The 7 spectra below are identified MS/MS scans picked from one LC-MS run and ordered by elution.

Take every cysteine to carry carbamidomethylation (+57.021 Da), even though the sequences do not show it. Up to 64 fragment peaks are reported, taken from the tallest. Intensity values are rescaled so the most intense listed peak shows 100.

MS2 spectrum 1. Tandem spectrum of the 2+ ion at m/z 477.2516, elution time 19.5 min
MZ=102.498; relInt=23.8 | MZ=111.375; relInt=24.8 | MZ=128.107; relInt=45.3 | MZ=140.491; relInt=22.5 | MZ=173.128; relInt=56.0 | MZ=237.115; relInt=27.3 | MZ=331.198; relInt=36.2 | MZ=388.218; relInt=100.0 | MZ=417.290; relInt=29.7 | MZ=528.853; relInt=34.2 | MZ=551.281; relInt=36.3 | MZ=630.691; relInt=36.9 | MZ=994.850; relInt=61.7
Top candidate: VTTTYGPSK, probability 90%
Formula: C42H68N10O15; Calculated mass: 952.4866 Da; Source protein: Uncharacterized protein (TPE_1237, S5ZMA8); Protein positions: 115-123
Peak labels: 173.13 a2, 331.20 y3, 388.22 y4, 551.28 y5

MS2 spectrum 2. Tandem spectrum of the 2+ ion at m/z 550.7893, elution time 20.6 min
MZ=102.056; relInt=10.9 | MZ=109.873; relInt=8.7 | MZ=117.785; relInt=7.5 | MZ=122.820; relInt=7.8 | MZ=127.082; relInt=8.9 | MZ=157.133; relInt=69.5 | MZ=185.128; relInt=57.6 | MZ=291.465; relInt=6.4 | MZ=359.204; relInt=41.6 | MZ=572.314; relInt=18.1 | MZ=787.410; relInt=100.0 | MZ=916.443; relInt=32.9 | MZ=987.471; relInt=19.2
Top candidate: LAESQNVSPR, probability 99%
Formula: C45H77N15O17; Calculated mass: 1099.5622 Da; Source protein: Uncharacterized protein (TPE_1948, S5ZP78); Protein positions: 120-129
Peak labels: 102.06 immonium E, 157.13 a2, 185.13 b2, 359.20 y3, 572.31 y5, 787.41 y7, 916.44 y8, 987.47 y9

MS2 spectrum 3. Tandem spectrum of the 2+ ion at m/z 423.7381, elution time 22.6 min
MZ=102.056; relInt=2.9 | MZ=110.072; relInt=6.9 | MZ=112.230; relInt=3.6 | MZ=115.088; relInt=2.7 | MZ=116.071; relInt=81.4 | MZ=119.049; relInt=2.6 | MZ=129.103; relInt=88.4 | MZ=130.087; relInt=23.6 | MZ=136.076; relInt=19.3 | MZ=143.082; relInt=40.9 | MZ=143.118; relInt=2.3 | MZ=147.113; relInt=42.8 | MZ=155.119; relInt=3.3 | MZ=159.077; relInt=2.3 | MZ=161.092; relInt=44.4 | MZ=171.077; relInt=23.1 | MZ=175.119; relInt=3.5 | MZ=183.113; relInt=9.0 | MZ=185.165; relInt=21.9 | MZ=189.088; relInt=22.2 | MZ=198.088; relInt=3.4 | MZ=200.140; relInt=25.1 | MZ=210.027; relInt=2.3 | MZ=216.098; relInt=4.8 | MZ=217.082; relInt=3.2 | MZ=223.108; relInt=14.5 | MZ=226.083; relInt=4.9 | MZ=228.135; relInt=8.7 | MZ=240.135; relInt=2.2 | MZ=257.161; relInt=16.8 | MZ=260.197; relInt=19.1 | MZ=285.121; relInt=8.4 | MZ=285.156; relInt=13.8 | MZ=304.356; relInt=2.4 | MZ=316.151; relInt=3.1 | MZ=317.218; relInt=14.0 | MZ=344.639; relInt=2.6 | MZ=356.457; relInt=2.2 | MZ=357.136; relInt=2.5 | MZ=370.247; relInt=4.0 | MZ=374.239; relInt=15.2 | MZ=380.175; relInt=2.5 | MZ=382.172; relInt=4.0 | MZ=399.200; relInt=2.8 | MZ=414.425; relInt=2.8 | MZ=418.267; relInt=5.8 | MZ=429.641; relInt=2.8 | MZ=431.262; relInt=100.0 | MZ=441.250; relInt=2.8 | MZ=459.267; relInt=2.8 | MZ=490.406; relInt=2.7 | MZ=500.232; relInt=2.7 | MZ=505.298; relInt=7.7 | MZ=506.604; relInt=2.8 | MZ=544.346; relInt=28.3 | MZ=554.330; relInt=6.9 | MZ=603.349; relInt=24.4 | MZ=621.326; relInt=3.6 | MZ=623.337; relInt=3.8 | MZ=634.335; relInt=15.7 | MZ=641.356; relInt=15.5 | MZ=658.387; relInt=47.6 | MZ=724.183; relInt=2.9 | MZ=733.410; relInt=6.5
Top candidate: STNIGGGLK, probability 99%
Formula: C35H63N11O13; Calculated mass: 845.4607 Da; Source protein: Outer membrane protein beta-barrel domain-containing protein (TPE_1439, S6A8J4); Protein positions: 137-145
Peak labels: 129.10 y1-H2O, 130.09 y1-NH3, 147.11 y1, 161.09 a2, 171.08 b2-H2O, 189.09 b2, 198.09 int. TN-H2O, 200.14 int. NI-CO, 216.10 int. TN, 228.14 int. NI, 260.20 y2, 285.12 b3-H2O, 285.16 int. NIG, 317.22 y3, 374.24 y4, 431.26 y5, 544.35 y6, 641.36 y7-NH3, 658.39 y7

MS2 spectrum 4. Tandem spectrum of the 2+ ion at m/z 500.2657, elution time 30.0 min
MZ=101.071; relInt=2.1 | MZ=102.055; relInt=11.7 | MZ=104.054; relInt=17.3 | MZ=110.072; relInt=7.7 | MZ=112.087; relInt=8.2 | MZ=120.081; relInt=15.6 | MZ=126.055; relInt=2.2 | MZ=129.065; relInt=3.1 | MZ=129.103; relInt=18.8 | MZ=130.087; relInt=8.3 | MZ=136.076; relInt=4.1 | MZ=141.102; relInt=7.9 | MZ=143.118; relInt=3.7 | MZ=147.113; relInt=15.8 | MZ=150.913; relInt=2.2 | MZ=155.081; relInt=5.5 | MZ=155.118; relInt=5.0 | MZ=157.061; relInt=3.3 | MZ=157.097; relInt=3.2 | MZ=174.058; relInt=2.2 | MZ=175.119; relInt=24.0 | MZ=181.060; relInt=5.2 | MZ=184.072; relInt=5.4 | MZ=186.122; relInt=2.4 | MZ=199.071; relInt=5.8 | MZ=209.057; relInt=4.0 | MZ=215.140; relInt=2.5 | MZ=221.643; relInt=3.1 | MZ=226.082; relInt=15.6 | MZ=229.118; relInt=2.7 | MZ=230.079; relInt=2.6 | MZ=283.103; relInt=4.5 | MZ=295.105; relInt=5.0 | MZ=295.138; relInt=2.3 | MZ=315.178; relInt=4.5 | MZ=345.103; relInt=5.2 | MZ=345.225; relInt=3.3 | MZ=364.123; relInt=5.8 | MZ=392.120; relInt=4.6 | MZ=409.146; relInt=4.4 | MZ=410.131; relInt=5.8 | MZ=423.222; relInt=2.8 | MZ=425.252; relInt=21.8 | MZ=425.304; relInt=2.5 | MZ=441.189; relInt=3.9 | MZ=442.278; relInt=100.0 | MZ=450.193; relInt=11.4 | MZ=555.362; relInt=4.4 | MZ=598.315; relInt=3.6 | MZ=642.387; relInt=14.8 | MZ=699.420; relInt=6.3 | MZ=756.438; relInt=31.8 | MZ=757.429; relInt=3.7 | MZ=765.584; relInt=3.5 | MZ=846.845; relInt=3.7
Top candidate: ENGGSIPGIR, probability 99%
Formula: C41H70N14O15; Calculated mass: 998.5145 Da
Peak labels: 102.06 a1, 112.09 immonium R-NH3, 155.08 int. PG, 175.12 y1, 226.08 b2-H2O, 283.10 b3-H2O, 345.23 y3, 425.25 y4-NH3, 442.28 y4, 555.36 y5, 699.42 y7, 756.44 y8

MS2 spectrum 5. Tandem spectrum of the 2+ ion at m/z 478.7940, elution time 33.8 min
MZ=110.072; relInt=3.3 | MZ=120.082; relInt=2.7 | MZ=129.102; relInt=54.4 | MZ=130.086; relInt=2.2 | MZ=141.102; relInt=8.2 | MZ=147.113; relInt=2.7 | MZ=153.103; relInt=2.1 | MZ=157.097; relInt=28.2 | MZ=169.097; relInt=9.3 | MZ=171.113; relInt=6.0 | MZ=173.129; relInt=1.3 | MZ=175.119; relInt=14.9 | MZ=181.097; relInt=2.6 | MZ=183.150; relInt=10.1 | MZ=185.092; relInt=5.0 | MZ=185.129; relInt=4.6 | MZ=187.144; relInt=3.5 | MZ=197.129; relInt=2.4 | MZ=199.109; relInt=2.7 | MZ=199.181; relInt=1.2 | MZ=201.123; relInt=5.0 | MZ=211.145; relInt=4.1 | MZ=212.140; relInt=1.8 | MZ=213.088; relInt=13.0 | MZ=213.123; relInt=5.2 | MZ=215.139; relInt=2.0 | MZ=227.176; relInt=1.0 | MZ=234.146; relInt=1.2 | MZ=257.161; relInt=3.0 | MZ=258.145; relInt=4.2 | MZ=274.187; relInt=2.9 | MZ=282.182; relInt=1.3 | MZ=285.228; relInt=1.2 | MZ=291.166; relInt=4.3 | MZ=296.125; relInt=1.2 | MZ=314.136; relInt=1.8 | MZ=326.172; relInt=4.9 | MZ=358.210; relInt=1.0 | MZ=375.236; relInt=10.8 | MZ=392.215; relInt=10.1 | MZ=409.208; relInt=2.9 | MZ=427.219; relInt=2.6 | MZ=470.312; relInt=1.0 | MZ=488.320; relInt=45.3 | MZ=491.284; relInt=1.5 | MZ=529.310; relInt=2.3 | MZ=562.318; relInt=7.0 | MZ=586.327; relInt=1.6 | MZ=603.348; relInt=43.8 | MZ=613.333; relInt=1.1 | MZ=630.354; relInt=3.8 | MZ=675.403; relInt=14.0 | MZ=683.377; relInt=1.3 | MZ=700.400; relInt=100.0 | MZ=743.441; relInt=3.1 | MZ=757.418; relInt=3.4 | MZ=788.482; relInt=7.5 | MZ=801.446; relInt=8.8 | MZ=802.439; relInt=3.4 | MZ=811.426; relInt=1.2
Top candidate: APILAVTGSK, probability 85% / APIIAVTGSK, probability 5%
Leucine and isoleucine cannot be told apart here.
Formula: C43H77N11O13; Calculated mass: 955.5702 Da
Peak labels (best match): 129.10 y1-H2O, 130.09 y1-NH3, 141.10 a2, 147.11 y1, 169.10 b2, 234.15 y2, 282.18 b3, 291.17 y3, 392.22 y4, 491.28 y5, 562.32 y6, 675.40 y7, 788.48 y8
Another precursor seems to contribute: GVTPDLTVR (2+, m/z 479.27): 157.10 b2, 175.12 y1, 258.15 b3, 274.19 y2, 375.24 y3, 488.32 y4, 603.35 y5, 700.40 y6, 801.45 y7

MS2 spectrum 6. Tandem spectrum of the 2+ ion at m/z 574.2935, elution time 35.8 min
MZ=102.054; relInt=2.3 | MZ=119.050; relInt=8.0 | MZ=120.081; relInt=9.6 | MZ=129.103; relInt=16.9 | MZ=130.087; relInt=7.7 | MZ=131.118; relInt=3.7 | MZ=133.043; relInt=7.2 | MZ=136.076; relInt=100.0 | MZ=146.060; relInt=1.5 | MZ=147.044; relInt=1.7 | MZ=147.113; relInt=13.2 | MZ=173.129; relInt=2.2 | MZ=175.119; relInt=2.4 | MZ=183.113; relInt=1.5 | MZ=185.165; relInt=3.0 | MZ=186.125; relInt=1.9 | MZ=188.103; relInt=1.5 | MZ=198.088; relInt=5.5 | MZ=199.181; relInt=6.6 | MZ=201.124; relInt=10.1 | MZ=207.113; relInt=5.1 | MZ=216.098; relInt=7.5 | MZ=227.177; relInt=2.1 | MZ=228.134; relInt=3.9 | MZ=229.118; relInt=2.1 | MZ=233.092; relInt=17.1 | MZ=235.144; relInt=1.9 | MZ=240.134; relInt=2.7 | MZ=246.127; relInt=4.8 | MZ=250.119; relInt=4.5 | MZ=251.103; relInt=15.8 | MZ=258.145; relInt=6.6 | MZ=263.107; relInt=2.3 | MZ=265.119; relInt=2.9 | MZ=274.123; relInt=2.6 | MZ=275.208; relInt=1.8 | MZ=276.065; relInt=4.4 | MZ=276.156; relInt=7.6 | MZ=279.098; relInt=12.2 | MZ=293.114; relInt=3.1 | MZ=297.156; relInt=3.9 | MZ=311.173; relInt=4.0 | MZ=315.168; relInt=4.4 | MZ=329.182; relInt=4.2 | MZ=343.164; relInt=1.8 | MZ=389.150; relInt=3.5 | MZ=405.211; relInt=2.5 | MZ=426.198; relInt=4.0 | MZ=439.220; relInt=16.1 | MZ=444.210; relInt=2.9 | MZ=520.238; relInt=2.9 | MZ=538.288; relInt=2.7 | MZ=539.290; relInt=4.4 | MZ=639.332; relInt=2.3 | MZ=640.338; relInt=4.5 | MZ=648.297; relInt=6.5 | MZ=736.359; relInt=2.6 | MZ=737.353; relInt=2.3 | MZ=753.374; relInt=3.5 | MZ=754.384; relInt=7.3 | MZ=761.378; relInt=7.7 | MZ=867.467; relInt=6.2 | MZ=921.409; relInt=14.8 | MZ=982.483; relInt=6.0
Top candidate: LLCLQDETR, probability 90%
Formula: C47H82N14O17S; Calculated mass: 1146.5703 Da; Source protein: GntR family transcriptional regulator (TPE_1039, S5ZTR7); Protein positions: 164-172
Peak labels: 102.05 immonium E, 133.04 immonium C(cam), 175.12 y1, 199.18 a2, 227.18 b2, 405.21 y3, 520.24 y4, 648.30 y5, 761.38 y6, 921.41 y7

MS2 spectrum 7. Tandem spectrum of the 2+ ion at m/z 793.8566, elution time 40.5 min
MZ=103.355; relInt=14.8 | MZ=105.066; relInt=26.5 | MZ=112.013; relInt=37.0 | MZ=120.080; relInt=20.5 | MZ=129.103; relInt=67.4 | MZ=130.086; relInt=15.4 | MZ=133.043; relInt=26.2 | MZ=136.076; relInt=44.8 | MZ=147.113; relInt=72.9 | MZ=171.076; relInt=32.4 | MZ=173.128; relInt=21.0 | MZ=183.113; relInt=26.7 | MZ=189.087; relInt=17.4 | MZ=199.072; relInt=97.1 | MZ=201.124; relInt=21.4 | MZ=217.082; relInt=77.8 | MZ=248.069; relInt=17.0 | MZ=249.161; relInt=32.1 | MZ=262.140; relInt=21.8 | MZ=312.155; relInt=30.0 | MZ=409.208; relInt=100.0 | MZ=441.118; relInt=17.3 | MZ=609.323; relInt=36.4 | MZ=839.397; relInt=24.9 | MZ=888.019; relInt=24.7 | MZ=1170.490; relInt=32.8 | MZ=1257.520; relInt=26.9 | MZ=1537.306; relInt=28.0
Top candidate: ESLSCGNTESIFDK, probability 99%
Formula: C65H103N17O27S; Calculated mass: 1585.6930 Da; Source protein: Aldehyde oxidase and xanthine dehydrogenase (TPE_1114, S5ZTZ1); Protein positions: 127-140
Peak labels: 120.08 immonium F, 129.10 y1-H2O, 130.09 y1-NH3, 133.04 immonium C(cam), 147.11 y1, 173.13 int. SL-CO, 183.11 int. SL-H2O, 189.09 a2, 199.07 b2-H2O, 201.12 int. SL, 217.08 b2, 248.07 int. SC, 262.14 y2, 312.16 b3-H2O, 409.21 y3, 609.32 y5, 1170.49 y10, 1257.52 y11

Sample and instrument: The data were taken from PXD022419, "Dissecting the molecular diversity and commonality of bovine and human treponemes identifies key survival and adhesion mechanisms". Sample conditions: organism: Treponema pedis; material: cell pellet. Digest: trypsin. The instrument used was Q Exactive.